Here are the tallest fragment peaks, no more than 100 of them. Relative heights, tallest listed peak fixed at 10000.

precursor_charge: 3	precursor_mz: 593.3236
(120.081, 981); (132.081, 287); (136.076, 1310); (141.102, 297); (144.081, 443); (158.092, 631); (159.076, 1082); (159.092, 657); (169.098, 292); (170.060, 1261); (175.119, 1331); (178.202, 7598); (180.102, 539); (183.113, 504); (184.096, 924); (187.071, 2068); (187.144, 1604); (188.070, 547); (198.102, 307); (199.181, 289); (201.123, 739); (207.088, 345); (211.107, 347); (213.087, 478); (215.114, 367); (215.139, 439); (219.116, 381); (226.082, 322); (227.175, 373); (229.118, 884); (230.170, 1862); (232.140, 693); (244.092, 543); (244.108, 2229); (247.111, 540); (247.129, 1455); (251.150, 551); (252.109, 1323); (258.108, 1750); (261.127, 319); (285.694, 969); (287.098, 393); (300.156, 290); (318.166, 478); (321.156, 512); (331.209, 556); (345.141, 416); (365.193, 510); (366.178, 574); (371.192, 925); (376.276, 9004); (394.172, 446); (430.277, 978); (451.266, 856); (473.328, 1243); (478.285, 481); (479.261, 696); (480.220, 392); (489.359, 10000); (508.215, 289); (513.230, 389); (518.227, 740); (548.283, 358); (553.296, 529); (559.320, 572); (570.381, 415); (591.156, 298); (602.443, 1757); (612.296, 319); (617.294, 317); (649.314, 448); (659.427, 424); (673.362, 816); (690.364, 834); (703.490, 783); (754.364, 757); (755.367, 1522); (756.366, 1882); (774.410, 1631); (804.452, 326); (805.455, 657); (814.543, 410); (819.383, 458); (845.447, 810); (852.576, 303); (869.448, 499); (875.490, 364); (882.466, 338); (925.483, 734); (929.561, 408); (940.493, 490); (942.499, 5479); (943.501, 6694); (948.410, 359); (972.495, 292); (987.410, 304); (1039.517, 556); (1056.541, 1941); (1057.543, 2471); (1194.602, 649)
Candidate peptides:
1. DAALM[Oxidation]VTNDGATILK[TMT6plex] (confidence 99%)
Elemental formula: C73[13C]4H133N18[15N]O26S
Monoisotopic mass: 1776.9494 Da
Share of listed intensity explained: 30%
Backbone bonds with an ion: 9 of 14
Source protein: T-complex protein 1 subunit beta (Cct2, P80314)
Order taken from the database: D1-A2, T7-A11
Peak assignments: 489.359 y2; 376.276 y1; 187.071 b2; 230.170 whole tag; 602.443 y3; 258.108 b3; 159.076 a2; 371.192 b4; 703.490 y4; 518.227 b5; 244.092 internal DGA; 553.296 b6-CH4SO; 345.141 internal DGAT; 287.098 internal NDG; 617.294 b6; 987.410 b10-NH3

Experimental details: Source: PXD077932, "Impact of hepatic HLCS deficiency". Organism(s): Mus musculus. Recorded for this sample: run type: fraction series; material: liver; genotype: Hlcs floxed; time: 24 h fasted; tmt mix: eGFP-injected control and iCre-injected Hlcs liver knockout; fraction: 19. The sample was digested using trypsin. Note that the data were acquired on Orbitrap Fusion Lumos with HCD fragmentation.